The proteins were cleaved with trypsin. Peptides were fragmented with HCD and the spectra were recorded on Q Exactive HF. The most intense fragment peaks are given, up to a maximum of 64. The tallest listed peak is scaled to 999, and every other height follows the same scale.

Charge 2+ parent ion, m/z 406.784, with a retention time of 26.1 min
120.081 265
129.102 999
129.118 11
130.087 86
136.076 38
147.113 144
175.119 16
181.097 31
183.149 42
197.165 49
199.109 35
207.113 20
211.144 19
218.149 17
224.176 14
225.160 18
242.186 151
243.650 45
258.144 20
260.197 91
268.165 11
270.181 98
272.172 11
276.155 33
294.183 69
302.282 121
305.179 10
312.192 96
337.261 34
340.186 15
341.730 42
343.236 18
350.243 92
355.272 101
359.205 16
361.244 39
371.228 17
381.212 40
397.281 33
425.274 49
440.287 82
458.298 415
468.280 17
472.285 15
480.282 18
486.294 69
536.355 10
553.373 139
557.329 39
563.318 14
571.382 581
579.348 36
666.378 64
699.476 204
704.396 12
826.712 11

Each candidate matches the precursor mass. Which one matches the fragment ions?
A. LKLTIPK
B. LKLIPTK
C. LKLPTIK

C, LKLPTIK. Matches among the b and y ions: 7 for A, 7 for B and 10 for C.

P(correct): 99%
What each peak is: {"y1-H2O": 129.102, "y1-NH3": 130.087, "y1": 147.113, "internal PT-H2O": 181.097, "internal LP-CO": 183.149, "internal PT": 199.109, "internal LP": 211.144, "b4-NH3++": 218.149, "b2-H2O": 224.176, "b2-NH3": 225.160, "b2": 242.186, "y2": 260.197, "internal LPT-H2O": 294.183, "internal LPT": 312.192, "b3-H2O": 337.261, "y6-NH3++": 341.730, "y3-H2O": 343.236, "y6++": 350.243, "b3": 355.272, "y3": 361.244, "internal LPTI": 425.274, "y4-H2O": 440.287, "y4": 458.298, "b5": 553.373, "y5": 571.382, "y6": 699.476}
Probable second peptide in the scan: FSVVYAK/2 at m/z 407.23, with y3 381.212, y4 480.282, y5 579.348, y6 666.378